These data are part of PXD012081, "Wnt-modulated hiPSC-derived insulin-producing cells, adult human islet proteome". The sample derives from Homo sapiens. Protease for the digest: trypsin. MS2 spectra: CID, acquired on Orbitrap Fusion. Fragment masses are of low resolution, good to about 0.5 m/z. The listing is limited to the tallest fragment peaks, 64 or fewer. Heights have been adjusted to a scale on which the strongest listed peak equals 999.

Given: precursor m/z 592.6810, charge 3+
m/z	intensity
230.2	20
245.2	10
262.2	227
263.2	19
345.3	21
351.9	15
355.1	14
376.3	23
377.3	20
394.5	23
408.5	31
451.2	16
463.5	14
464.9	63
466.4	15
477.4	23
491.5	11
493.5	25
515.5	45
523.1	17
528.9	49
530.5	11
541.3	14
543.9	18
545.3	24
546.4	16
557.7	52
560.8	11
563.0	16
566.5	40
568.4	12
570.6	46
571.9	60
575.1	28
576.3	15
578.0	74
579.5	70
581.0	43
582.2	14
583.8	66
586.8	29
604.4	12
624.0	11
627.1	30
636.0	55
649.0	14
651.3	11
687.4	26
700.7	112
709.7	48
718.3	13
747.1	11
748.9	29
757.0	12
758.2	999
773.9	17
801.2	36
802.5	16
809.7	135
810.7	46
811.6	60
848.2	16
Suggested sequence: (+229.16)-DK(+229.16)ILGATIEN(+0.98)SR, probability 99%
Modifications: a TMT 6/10/11-plex tag on the N-terminus, a TMT 6/10/11-plex tag on K2 and deamidation on N10
Formula: C71[13C]8H136N18[15N]2O25
Precursor mass error: +1.0 ppm
Intensity explained: 48%
Backbone bonds with an ion: 5 of 11
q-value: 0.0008
Precursor neutral mass: 1775.021 Da
Residues whose order the peaks leave open: K2-T7, S11-R12
Marked peaks:
m/z 262.2: y2+
m/z 345.3: b1+
m/z 579.5: b7++
m/z 636.0: b8++
m/z 700.7: b9++
m/z 758.2: b10++